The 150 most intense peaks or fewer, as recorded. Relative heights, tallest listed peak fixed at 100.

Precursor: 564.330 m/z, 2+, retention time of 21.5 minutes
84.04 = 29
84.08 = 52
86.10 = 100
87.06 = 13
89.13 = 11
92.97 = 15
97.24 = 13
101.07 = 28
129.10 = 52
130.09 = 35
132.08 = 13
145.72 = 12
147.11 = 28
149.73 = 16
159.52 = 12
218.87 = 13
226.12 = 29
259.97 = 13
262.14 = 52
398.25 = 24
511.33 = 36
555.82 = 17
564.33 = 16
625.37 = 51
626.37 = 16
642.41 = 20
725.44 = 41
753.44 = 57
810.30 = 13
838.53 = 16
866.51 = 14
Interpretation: RQILNQIDK [0.99]
Calculated mass: 1126.6459 Da; Protein match: Alpha-2-HS-glycoprotein (Ahsg, P24090); Residues: 57-65; Precursor neutral mass: 1126.645 Da
Ion assignments:
86.10 immonium L/I
753.44 b6
84.08 immonium K-NH3
262.14 y2
129.10 y1-H2O
625.37 b5
725.44 a6
511.33 b4
130.09 y1-NH3
84.04 immonium Q-NH3
101.07 immonium Q
147.11 y1
398.25 b3
555.82 precursor-NH3²⁺
564.33 precursor²⁺
866.51 b7
87.06 immonium N

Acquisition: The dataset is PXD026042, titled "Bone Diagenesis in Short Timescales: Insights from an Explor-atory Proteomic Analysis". The biological material was derived from Rattus rattus. The sample: material: limb bone; extract: acid-insoluble guanidine hydrochloride extract. The digest was prepared with trypsin. Acquisition instrument: Q Exactive HF.